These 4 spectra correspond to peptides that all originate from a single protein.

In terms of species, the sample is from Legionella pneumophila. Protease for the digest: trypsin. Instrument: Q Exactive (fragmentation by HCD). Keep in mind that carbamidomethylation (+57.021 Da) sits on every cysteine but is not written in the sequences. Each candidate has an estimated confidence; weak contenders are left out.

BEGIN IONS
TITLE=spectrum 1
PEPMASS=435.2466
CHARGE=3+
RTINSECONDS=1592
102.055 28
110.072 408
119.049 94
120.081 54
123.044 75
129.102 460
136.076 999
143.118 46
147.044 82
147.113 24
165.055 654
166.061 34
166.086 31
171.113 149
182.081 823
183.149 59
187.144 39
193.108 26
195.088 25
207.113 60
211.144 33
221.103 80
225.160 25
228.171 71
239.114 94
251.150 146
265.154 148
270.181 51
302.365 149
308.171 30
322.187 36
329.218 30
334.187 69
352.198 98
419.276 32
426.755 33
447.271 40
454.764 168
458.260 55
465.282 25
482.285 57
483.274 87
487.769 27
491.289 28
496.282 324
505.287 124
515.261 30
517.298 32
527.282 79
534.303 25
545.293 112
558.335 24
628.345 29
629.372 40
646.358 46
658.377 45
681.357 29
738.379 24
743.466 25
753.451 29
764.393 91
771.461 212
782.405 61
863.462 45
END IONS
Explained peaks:
E immonium: 102.055
H immonium: 110.072
Y immonium: 136.076
y1: 182.081
b2-NH3: 211.144
int HT-H2O: 221.103
b2: 228.171
int HT: 239.114
int IH: 251.150
b3: 329.218
int IHT-H2O: 334.187
int IHT: 352.198
b8^2: 454.764
b4: 458.260
int LIHT: 465.282
b9-H2O^2: 496.282
b9^2: 505.287
y4-H2O: 515.261
a5: 517.298
b5-H2O: 527.282
b5: 545.293
y5-H2O: 628.345
y5: 646.358
b6: 658.377
a7: 743.466
b7-H2O: 753.451
b7: 771.461
Best candidate: KVTESLIHTIY [0.99]

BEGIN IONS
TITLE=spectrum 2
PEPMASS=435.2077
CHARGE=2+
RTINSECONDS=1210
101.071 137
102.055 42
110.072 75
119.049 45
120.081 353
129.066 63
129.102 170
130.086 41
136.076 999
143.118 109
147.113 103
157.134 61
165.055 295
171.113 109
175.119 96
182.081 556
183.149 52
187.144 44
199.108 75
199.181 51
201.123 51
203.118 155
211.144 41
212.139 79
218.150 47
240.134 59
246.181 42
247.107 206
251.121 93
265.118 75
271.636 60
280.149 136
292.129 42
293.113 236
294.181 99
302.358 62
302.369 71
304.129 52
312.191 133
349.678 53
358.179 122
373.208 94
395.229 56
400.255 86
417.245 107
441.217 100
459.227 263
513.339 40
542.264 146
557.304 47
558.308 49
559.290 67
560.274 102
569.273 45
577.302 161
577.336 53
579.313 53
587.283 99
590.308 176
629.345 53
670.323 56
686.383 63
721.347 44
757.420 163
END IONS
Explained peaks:
Q immonium: 101.071
Y immonium: 136.076
a2: 171.113
y1: 182.081
b2: 199.108
y2-H2O: 292.129
y2-NH3: 293.113
b3-H2O: 294.181
b3: 312.191
int PLM(ox): 358.179
b4-CH4SO: 395.229
b4-H2O: 441.217
b4: 459.227
b5-H2O: 542.264
b5: 560.274
int PLM(ox)TQ: 587.283
b6-H2O: 670.323
Best candidate: TPLM(ox)TQY [0.99]

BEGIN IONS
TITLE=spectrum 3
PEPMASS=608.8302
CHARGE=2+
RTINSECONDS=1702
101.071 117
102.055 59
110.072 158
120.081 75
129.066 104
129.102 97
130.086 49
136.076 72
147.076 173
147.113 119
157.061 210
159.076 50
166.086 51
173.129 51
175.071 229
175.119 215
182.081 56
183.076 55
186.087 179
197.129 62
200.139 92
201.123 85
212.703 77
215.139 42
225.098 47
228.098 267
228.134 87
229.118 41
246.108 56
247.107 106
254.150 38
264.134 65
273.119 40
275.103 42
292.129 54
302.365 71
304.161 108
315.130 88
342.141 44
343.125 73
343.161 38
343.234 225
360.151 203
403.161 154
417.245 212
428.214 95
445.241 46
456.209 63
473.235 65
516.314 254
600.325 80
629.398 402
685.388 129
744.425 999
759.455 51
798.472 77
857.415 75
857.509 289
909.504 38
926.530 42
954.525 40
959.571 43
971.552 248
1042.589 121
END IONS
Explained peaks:
E immonium: 102.055
a2: 147.076
b2-H2O: 157.061
int SA: 159.076
b2: 175.071
y1: 175.119
int AN: 186.087
int NI-CO: 200.139
int ID-CO: 201.123
b3-H2O: 228.098
int NI: 228.134
int ID: 229.118
b3: 246.108
int SAN: 273.119
y2: 304.161
b4-H2O: 342.141
b4-NH3: 343.125
int NID: 343.161
b4: 360.151
y3: 417.245
a5: 445.241
b5-NH3: 456.209
b5: 473.235
y4: 516.314
y5: 629.398
y6: 744.425
y7: 857.509
y8-NH3: 954.525
y8: 971.552
y9: 1042.589
Best candidate: SSANIDLVIER [0.99]

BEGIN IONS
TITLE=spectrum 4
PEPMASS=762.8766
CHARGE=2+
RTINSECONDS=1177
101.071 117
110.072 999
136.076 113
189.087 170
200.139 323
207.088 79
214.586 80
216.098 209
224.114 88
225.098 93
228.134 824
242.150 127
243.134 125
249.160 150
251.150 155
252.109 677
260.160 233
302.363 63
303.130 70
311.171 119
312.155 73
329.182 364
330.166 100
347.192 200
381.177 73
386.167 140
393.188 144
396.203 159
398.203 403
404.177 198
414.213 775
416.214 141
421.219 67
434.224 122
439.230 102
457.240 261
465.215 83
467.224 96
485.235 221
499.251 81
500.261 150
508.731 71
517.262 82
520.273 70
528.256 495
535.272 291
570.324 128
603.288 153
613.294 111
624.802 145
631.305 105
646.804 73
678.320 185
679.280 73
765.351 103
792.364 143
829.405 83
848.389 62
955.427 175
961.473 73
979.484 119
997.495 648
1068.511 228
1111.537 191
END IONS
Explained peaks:
H immonium: 110.072
Y immonium: 136.076
int ST: 189.087
int HS-H2O: 207.088
int AGS: 216.098
int HN-CO: 224.114
int HS: 225.098
a2: 249.160
int IH: 251.150
int HN: 252.109
b3-H2O: 396.203
b3: 414.213
y4-H2O: 439.230
y4: 457.240
y10^2: 499.251
a4: 500.261
b4: 528.256
y5: 570.324
b11^2: 603.288
y12^2: 624.802
b12^2: 646.804
y8: 829.405
b9: 955.427
y10-H2O: 979.484
y10: 997.495
b10: 1068.511
y11: 1111.537
Best candidate: YIHNPAGSDIHSTL [0.99]

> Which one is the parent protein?
Adenosine monophosphate-protein hydrolase SidD (sidD, Q5ZSQ2).

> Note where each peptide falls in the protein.
KVTESLIHTIY (147-157), SSANIDLVIER (224-234), TPLMTQY (417-423), YIHNPAGSDIHSTL (476-489).

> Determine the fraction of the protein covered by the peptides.
43 of 507 residues (8%).